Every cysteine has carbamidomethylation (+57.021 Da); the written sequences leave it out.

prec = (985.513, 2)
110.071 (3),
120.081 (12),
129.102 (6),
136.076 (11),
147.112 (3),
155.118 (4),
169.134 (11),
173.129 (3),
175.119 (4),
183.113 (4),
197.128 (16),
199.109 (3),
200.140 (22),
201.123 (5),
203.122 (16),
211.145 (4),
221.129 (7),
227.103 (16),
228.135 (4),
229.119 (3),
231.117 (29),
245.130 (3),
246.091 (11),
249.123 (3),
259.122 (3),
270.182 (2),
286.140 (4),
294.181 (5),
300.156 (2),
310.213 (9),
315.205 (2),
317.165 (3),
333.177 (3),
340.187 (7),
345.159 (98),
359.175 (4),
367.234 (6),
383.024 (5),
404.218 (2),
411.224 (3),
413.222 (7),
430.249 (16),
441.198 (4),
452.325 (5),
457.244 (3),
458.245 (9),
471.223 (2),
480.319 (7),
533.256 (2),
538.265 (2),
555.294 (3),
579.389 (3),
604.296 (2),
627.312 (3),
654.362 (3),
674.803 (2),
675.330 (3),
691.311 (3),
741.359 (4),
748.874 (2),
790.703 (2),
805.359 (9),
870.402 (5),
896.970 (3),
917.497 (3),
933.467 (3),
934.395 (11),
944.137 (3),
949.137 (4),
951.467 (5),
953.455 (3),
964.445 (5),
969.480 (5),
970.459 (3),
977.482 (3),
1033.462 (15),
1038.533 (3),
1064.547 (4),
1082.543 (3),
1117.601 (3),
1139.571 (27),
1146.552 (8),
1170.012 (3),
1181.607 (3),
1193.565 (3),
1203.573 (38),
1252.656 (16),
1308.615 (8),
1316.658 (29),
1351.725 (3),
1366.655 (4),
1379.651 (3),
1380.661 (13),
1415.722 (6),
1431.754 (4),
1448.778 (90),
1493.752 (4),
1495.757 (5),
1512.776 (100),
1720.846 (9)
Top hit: VMNIPVLGLVENM(+15.99)SYFK
Estimated confidence: near certain, 99%
Formula: C90H144N20O25S2; Explained intensity: 76%; Backbone bonds with an ion: 14 of 16; Order taken from the database: V1-M2, M13-S14
Peak identities:
  120.081 F immonium
  129.102 y1-H2O
  136.076 Y immonium
  147.112 y1
  169.134 internal-PV-CO
  197.128 internal-PV
  200.140 internal-NI-CO
  201.123 internal-VE-CO
  203.122 a2
  211.145 internal-IP
  228.135 internal-NI
  229.119 internal-VE
  231.117 b2
  246.091 internal-MN
  270.182 internal-VLG
  294.181 y2
  310.213 internal-IPV
  317.165 a3
  345.159 b3
  359.175 internal-MNI
  367.234 internal-PVLG
  430.249 a4
  457.244 y3
  458.245 b4
  480.319 internal-PVLGL
  538.265 b5-NH3
  555.294 b5
  579.389 internal-PVLGLV
  627.312 y5-CH4SO
  654.362 b6
  691.311 y5
  741.359 y6-CH4SO
  805.359 y6
  870.402 y7-CH4SO
  934.395 y7
  1033.462 y8
  1139.571 y10-CH4SO
  1146.552 y9
  1203.573 y10
  1252.656 y11-CH4SO
  1316.658 y11
  1351.725 y12-CH4SO
  1415.722 y12
  1448.778 y13-CH4SO
  1495.757 b14-H2O
  1512.776 y13

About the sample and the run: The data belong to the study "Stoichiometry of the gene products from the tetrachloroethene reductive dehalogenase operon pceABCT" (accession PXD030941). Digest: trypsin. MS used: Orbitrap Exploris 480.